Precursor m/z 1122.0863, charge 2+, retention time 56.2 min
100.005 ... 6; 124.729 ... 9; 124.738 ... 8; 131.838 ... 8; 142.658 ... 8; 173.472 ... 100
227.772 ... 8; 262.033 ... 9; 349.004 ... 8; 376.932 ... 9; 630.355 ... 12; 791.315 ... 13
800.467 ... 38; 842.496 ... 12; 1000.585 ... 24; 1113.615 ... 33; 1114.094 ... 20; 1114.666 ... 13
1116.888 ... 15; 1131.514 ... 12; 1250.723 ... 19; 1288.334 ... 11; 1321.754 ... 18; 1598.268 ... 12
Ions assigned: 630.36 y6, 791.32 b8-H2O, 800.47 y8, 1000.59 y10, 1250.72 y12, 1321.75 y13
Rank 1: SGETADTFIAHLTVGINAGQLK
P(correct): 60%

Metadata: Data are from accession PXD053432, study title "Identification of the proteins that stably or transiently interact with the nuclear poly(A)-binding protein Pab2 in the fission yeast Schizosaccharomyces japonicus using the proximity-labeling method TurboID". Species of origin: Schizosaccharomyces japonicus. Conditions of this sample: material: vegetative cells; genotype: parental strain (untagged); treatment: no bait (parental control); extract: streptavidin enrichment of biotinylated proteins. Digest: trypsin. How were the spectra acquired? On Orbitrap Fusion, using HCD.